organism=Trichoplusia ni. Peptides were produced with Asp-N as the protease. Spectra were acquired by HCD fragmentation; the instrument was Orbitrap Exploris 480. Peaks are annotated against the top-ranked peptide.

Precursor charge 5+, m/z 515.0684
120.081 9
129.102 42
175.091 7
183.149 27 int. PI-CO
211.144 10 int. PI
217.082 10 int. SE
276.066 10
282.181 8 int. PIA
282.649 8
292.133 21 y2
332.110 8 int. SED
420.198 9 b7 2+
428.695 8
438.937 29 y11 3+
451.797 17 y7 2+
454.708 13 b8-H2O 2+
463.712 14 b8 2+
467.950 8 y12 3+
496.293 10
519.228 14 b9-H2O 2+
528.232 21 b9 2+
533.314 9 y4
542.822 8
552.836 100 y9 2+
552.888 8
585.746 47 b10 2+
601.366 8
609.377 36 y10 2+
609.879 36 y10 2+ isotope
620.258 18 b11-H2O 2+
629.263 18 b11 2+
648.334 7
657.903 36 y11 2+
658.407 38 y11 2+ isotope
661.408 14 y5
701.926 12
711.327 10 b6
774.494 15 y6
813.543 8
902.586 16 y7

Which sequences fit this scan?
1. DKHQMAQSEDSPIAMKLKKIC[+57.0215]L, probability 0.99

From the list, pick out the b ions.
b6, b7, b8, b9, b10 and b11.